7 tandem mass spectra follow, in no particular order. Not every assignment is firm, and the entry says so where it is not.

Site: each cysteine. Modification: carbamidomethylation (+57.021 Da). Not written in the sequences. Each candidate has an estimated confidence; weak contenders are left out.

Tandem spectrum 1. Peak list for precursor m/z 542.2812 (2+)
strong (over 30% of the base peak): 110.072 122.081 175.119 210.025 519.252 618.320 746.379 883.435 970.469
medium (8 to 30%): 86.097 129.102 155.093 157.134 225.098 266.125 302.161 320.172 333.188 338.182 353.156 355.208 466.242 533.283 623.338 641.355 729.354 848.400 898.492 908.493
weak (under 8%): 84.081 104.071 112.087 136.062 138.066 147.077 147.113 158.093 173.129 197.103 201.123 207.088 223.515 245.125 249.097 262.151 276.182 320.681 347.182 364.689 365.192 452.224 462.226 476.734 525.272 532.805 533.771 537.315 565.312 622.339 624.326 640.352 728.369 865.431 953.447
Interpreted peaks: 175.12 (y1 +R), 262.15 (y2 +S), 333.19 (y3 +A), 462.23 (y4 +E), 519.25 (y5 +G), 618.32 (y6 +V), 746.38 (y7 +Q), 883.44 (y8 +H), 970.47 (y9 +S), 201.12 (b2 +LS), 338.18 (b3 +H), 466.24 (b4 +Q), 565.31 (b5 +V), 158.09 (y1-NH3), 245.13 (y2-NH3), 728.37 (y7-H2O), 729.35 (y7-NH3), 364.69 (y7-H2O^2), 865.43 (y8-H2O), 953.45 (y9-NH3), 476.73 (y9-H2O^2), 320.17 (b3-H2O), 173.13 (a2), 537.32 (a5), 533.77 (p-NH3^2), 197.10 (int SH-CO), 207.09 (int SH-H2O), 225.10 (int SH), 266.13 (int HQ), 353.16 (int SHQ), 365.19 (int HQV), 452.22 (int SHQV), 86.10 (Imm-L/I), 110.07 (Imm-H), 112.09 (Imm-R-NH3)
Assignment: LSHQVGEASR
Confidence: 0.99
Monoisotopic mass: 1082.5469 Da
Share of listed intensity explained: 69%
Source protein: Acetyl-CoA carboxylase (ACC1, Q00955)
Position in protein: 2139-2148

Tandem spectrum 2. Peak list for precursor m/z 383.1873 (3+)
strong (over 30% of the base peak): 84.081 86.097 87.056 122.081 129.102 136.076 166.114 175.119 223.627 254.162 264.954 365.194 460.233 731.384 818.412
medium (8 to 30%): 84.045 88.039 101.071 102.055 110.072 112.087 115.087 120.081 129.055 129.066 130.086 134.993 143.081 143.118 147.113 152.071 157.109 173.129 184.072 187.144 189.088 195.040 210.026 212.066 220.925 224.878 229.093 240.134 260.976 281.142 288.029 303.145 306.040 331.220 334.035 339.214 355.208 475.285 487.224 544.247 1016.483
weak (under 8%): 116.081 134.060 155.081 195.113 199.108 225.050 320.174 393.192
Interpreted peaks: 175.12 (y1 +R), 331.22 (y2 +R), 166.11 (y2^2), 223.63 (y3^2 +D), 281.14 (y4^2 +D), 731.38 (y6 +GI), 818.41 (y7 +S), 460.23 (y8^2 +T), 229.09 (b2 +NN), 487.22 (b9^2), 157.11 (y1-H2O), 544.25 (y4-NH3), 1016.48 (y9-NH3), 212.07 (b2-NH3), 87.06 (a1), 86.10 (Imm-L/I), 88.04 (Imm-D), 112.09 (Imm-R-NH3)
Assignment: NNTSGIDDRR
Confidence: 0.99
Monoisotopic mass: 1146.5378 Da
Share of listed intensity explained: 40%
Source protein: Ubiquitin carboxyl-terminal hydrolase 3 (UBP3, Q01477)
Position in protein: 834-843

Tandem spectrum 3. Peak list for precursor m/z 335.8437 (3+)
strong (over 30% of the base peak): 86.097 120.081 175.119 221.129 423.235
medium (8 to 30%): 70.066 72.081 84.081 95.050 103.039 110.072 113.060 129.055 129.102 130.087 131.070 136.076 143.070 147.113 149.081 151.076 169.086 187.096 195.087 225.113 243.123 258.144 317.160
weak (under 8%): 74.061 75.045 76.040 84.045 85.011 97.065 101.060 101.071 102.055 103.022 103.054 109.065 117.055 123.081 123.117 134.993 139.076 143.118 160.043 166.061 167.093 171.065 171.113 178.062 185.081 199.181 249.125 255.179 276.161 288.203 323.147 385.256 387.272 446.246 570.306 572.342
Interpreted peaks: 147.11 (y1 +K), 74.06 (y1^2), 276.16 (y2 +E), 129.10 (y1-H2O), 130.09 (y1-NH3), 258.14 (y2-H2O), 323.15 (int GHQ), 84.05 (Imm-E-H2O), 84.08 (Imm-K-NH3), 86.10 (Imm-L/I), 101.07 (Imm-Q), 102.06 (Imm-E), 110.07 (Imm-H), 120.08 (Imm-F)
Assignment: FGHQFLEK
Confidence: 0.80
Lower-ranked matches: none of these (confidence 0.20)

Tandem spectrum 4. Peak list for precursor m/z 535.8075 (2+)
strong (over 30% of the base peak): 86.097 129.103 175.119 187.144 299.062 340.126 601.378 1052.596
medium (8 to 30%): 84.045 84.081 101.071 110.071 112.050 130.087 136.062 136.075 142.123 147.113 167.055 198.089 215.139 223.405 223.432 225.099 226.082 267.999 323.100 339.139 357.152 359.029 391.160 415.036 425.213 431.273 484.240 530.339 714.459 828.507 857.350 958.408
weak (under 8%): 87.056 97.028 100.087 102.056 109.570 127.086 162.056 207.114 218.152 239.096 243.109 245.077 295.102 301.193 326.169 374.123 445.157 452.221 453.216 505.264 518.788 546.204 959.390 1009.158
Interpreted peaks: 175.12 (y1 +R), 431.27 (y3 +QK), 530.34 (y4 +V), 601.38 (y5 +A), 301.19 (y5^2), 714.46 (y6 +I), 828.51 (y7 +N), 243.11 (b2 +QN), 357.15 (b3 +N), 225.10 (b2-H2O), 226.08 (b2-NH3), 339.14 (b3-H2O), 340.13 (b3-NH3), 452.22 (b4-H2O), 101.07 (a1), 84.05 (Imm-Q-NH3), 84.08 (Imm-K-NH3), 86.10 (Imm-L/I), 87.06 (Imm-N)
Assignment: QNNIAVQKR
Confidence: 0.99
Monoisotopic mass: 1069.5992 Da
Share of listed intensity explained: 43%
Source protein: Eukaryotic translation initiation factor 3 subunit C (NIP1, P32497)
Position in protein: 493-501

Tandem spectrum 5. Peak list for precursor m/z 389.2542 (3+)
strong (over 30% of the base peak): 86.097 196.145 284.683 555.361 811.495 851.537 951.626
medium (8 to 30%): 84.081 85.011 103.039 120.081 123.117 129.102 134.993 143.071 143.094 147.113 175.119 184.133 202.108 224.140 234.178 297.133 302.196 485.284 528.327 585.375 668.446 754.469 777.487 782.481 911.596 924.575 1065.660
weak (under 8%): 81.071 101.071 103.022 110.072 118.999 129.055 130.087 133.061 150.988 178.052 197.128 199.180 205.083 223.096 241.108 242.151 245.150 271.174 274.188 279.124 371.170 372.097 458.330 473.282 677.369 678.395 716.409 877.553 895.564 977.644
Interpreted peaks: 175.12 (y1 +R), 485.28 (y4 +VPN), 811.50 (y7 +RIG), 924.58 (y8 +I), 84.08 (Imm-K-NH3), 86.10 (Imm-L/I)
Assignment: KLIRIGVPNR
Confidence: 0.55
Lower-ranked matches: none of these (confidence 0.45)

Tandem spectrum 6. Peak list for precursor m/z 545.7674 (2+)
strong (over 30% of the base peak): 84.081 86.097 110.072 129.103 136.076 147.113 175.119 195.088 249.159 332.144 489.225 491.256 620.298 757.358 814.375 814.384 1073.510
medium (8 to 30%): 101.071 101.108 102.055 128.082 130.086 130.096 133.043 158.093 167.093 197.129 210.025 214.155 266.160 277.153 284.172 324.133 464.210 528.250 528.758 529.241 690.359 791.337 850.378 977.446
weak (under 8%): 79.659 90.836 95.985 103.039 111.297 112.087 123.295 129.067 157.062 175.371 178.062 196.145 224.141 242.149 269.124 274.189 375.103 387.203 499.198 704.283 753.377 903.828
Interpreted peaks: 175.12 (y1 +R), 491.26 (y4 +STQ), 620.30 (y5 +E), 757.36 (y6 +H), 814.38 (y7 +G), 977.45 (y8 +Y), 489.23 (y8^2), 277.15 (b2 +LY), 158.09 (y1-NH3), 387.20 (y3-NH3), 249.16 (a2), 167.09 (int GH-CO), 195.09 (int GH), 86.10 (Imm-L/I), 101.07 (Imm-Q), 102.06 (Imm-E), 110.07 (Imm-H), 112.09 (Imm-R-NH3), 136.08 (Imm-Y)
Assignment: LYGHESTQR
Confidence: 0.99
Monoisotopic mass: 1089.5203 Da
Share of listed intensity explained: 48%
Source protein: U3 small nucleolar RNA-associated protein 18 (UTP18, P40362)
Position in protein: 345-353

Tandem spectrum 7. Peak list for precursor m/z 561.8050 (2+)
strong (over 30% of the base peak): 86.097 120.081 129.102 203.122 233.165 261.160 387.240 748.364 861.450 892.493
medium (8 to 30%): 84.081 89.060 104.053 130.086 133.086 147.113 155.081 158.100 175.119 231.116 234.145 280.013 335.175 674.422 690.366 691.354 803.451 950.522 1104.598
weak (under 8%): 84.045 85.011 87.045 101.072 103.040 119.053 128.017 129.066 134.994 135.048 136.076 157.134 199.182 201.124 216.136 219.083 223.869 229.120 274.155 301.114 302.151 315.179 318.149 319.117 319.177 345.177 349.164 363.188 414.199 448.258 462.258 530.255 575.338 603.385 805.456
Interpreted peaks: 175.12 (y1 +R), 603.39 (y5), 674.42 (y6 +A), 805.46 (y7 +M), 892.49 (y8 +S), 231.12 (b2 +MV), 318.15 (b3 +S), 203.12 (a2), 86.10 (Imm-L/I), 104.05 (Imm-M)
Assignment: MVSMATLITR
Confidence: 0.99
Monoisotopic mass: 1121.5937 Da
Share of listed intensity explained: 22%
Source protein: tRNA pseudouridine synthase 1 (PUS1, Q12211)
Position in protein: 364-373

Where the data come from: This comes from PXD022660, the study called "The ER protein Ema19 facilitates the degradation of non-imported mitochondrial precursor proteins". The study's record names Chlamydomonas reinhardtii and Saccharomyces cerevisiae. Protein cleavage by trypsin. What were the spectra measured on? Q Exactive HF. These are deconvoluted peaks, so an ion of higher charge, the precursor included, can appear at its 1+ m/z.